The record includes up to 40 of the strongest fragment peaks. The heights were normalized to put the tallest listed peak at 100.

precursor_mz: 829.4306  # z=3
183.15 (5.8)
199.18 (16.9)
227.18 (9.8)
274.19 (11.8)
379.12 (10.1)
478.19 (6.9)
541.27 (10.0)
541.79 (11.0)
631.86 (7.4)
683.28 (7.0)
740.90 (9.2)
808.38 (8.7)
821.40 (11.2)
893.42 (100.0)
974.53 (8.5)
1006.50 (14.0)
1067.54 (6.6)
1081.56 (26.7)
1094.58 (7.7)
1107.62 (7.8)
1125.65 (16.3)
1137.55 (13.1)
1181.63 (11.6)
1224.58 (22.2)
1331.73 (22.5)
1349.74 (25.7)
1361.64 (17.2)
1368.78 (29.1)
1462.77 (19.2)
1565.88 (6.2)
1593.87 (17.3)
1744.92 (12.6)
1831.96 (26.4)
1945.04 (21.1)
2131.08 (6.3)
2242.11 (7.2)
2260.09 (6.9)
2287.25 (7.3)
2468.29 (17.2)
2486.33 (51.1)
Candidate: LLENKDISLVHSMIPLGSC(cam)TMK 90%
Formula: C107H184N28O33S3
Precursor error: -1.7 ppm
Cleavages seen: 9 of 21
Measured neutral mass: 2485.270 Da
Order not shown by the fragments: N4-V10, P15-L16, G17-S18, C19-K22
Annotation:
183.15 (5.8) = ?
199.18 (16.9) = a2
227.18 (9.8) = b2
274.19 (11.8) = ?
379.12 (10.1) = ?
478.19 (6.9) = ?
541.27 (10.0) = ?
541.79 (11.0) = ?
631.86 (7.4) = b11++
683.28 (7.0) = y6
740.90 (9.2) = b13++
808.38 (8.7) = ?
821.40 (11.2) = ?
893.42 (100.0) = y8
974.53 (8.5) = b18++
1006.50 (14.0) = y9
1067.54 (6.6) = ?
1081.56 (26.7) = ?
1094.58 (7.7) = ?
1107.62 (7.8) = ?
1125.65 (16.3) = b10
1137.55 (13.1) = y10
1181.63 (11.6) = ?
1224.58 (22.2) = y11
1331.73 (22.5) = b12-H2O
1349.74 (25.7) = b12
1361.64 (17.2) = y12
1368.78 (29.1) = ?
1462.77 (19.2) = b13-H2O
1565.88 (6.2) = a14
1593.87 (17.3) = b14
1744.92 (12.6) = ?
1831.96 (26.4) = ?
1945.04 (21.1) = ?
2131.08 (6.3) = y19
2242.11 (7.2) = y20-H2O
2260.09 (6.9) = y20
2287.25 (7.3) = ?
2468.29 (17.2) = ?
2486.33 (51.1) = ?

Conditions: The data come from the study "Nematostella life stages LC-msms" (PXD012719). Organism of origin: Nematostella vectensis. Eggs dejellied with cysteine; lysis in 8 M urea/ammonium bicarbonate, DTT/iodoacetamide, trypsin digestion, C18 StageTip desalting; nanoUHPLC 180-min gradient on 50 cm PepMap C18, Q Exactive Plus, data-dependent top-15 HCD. Digestion: trypsin. Note that fragments of known charge are reported as if singly charged.